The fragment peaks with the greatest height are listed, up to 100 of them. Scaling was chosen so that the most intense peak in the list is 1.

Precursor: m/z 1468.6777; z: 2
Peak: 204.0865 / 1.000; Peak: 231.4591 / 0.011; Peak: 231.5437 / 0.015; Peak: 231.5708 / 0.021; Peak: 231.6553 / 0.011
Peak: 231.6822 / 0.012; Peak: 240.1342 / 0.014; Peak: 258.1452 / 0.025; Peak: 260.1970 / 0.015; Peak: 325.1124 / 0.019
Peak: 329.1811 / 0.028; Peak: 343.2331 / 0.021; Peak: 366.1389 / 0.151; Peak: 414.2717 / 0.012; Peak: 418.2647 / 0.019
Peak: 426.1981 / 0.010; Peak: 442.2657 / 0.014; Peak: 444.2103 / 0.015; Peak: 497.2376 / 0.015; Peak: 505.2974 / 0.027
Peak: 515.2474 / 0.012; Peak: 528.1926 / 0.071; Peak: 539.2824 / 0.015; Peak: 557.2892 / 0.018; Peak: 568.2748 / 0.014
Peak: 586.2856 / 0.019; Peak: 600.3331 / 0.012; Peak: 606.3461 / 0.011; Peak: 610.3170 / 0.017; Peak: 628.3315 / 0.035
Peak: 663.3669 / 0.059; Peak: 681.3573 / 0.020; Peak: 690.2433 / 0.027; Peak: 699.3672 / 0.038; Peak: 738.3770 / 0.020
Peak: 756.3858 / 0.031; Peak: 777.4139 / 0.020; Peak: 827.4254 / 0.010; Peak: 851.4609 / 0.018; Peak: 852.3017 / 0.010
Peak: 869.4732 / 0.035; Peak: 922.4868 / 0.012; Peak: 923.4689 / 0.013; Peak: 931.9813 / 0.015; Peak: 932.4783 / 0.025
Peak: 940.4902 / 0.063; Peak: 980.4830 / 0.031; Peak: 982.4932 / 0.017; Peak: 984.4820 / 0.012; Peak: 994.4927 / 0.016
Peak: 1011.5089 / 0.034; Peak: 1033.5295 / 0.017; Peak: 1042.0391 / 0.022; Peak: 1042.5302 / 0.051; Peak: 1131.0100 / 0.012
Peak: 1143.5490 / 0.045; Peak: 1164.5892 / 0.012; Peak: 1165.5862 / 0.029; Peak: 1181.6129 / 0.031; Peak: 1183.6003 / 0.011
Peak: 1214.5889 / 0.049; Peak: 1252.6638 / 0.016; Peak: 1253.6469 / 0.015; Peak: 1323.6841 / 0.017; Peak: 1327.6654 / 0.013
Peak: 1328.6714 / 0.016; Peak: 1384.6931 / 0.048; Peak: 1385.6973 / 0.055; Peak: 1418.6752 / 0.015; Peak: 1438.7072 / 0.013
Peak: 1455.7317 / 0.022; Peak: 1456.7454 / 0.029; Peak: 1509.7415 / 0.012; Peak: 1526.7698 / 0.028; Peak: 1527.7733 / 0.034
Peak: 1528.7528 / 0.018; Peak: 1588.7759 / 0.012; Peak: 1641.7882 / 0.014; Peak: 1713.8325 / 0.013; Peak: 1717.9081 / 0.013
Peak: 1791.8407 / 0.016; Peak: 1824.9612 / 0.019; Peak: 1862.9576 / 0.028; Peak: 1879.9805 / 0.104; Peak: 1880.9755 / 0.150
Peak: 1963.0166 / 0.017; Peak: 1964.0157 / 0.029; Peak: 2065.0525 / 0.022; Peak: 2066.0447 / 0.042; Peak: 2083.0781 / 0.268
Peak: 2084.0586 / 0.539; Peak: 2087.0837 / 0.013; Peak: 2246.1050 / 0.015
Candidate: LSGLADAAGLAYN[Glycan:HexNAc2Hex4]GTSGTLK with an M+2 precursor, probability 0.90
Modifications: an N-glycan of composition HexNAc2Hex4 on N13 | Intensity explained: 60% | Protein match: Dipeptidyl peptidase 2 (NEMVEDRAFT_v1g84126, A7RK54) | Protein positions: 274-293
Annotation: 204.0865 HexNAc oxonium, 240.1342 b(3)-H2O, 258.1452 b(3), 260.1970 y(2), 329.1811 int SGLA, 343.2331 y(3)-H2O, 366.1389 HexHexNAc oxonium, 414.2717 a(5), 418.2647 y(4), 442.2657 b(5), 505.2974 y(5), 528.1926 Hex2HexNAc oxonium, 539.2824 b(6)-H2O, 557.2892 b(6), 600.3331 a(7), 606.3461 y(6), 610.3170 b(7)-H2O, 628.3315 b(7), 663.3669 y(7), 681.3573 b(8)-H2O, 699.3672 b(8), 738.3770 b(9)-H2O, 756.3858 b(9), 777.4139 y(8), 851.4609 b(10)-H2O, 869.4732 b(10), 922.4868 b(11)-H2O, 994.4927 y(10)-NH3, 1011.5089 y(10), 1042.0391 Y1^2, 1164.5892 y(12)-NH3, 1165.5862 y(12)-NH3 M+1, 1181.6129 y(12), 1252.6638 y(13), 1323.6841 y(14), 1438.7072 y(15), 1509.7415 y(16), 1879.9805 Y0, 1880.9755 Y0 M+1, 2083.0781 Y1

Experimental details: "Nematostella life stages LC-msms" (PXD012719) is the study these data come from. Biological source: Nematostella vectensis. Proteins were digested with trypsin. MS/MS on Q Exactive, fragmentation by HCD.